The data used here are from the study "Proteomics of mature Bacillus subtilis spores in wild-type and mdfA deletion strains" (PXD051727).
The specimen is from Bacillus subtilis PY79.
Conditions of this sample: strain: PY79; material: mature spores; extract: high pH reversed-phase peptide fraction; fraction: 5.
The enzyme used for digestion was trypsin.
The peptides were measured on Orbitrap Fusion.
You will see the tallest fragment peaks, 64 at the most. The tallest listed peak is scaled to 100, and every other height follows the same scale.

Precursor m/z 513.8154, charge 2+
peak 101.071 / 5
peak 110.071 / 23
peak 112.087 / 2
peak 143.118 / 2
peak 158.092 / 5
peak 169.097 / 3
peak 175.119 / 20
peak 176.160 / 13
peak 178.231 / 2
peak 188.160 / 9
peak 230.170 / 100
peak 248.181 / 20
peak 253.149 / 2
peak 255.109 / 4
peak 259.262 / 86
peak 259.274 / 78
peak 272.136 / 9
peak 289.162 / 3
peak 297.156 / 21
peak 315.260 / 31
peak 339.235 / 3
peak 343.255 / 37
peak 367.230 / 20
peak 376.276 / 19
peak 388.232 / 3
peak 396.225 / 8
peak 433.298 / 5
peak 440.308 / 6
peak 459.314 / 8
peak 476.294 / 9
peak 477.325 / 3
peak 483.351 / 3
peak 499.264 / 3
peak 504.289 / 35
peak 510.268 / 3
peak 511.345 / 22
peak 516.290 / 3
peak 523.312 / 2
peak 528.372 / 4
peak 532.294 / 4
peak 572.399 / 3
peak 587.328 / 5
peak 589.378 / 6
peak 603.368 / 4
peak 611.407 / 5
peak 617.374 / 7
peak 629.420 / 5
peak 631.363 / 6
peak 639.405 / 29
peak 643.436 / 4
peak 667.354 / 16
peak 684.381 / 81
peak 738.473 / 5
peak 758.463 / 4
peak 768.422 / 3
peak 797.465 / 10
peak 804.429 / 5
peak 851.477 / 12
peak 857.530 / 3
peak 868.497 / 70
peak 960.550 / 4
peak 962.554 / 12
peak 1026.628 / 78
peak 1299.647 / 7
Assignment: [TMT6plex]-LPAQVNR
Estimated confidence: 0.99
Other possibilities: nothing close
Modified residues: a TMT 6/10/11-plex tag on the N-terminus; Formula: C42[13C]4H80N13[15N]O12; Calculated mass: 1025.6185 Da; Cleavages seen: 6 of 6; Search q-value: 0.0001; Source protein: Putative NAD(P)H nitroreductase YdgI (ydgI, P96707)
Peaks accounted for:
Imm-Q 101.07
Imm-R-NH3 112.09
y1-NH3 158.09
y1 175.12
whole tag 230.17
y2-NH3 272.14
y2 289.16
int. PAQ 297.16
a1 315.26
b1 343.26
y3 388.23
int. PAQV 396.23
b2 440.31
a3 483.35
y4-NH3 499.26
int. PAQVN 510.27
b3 511.35
y4 516.29
y5 587.33
a4 611.41
b4 639.41
y6-NH3 667.35
y6 684.38
b5 738.47
p 1026.63